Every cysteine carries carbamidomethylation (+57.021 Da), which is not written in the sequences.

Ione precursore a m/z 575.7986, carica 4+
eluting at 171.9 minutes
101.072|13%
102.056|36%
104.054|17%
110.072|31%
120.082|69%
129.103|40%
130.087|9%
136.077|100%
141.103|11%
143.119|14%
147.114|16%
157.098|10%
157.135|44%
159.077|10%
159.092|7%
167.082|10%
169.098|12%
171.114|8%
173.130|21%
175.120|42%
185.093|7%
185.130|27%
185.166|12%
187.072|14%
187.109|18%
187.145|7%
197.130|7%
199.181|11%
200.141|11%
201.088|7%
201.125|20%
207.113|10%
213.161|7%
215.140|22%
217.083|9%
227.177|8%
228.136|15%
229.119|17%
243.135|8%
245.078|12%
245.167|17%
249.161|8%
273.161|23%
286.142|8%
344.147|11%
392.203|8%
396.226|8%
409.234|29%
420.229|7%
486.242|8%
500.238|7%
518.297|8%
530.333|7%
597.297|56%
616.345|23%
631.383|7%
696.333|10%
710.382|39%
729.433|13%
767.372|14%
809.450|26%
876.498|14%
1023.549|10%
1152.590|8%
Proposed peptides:
  ALIDTSVEYGVEDVVIGMPHR 90%
PTMs: none
Backbone bonds with an ion: 8 of 20
Observed mass: 2299.165 Da
Stretches of unproven order: A1-L2, I3-V11, D13-V14, G17-M18, P19-H20
Explained peaks:
* 102.056 = immonium E
* 104.054 = immonium M
* 110.072 = immonium H
* 136.077 = immonium Y
* 157.135 = a2
* 175.120 = y1
* 185.130 = b2
* 286.142 = int. GVE
* 344.147 = int. VED
* 392.203 = y3-NH3
* 409.234 = y3
* 597.297 = y5
* 710.382 = y6
* 809.450 = y7
* 1023.549 = y9
* 1152.590 = y10

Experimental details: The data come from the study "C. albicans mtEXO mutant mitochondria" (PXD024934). This one is from Candida albicans. Isolated mitochondria; filter-aided sample preparation with trypsin digestion on 30 kDa spin filters; LC-MS/MS on an LTQ Orbitrap Elite. Cleaved with trypsin. Mass spectrometer LTQ Orbitrap Elite, fragmentation HCD.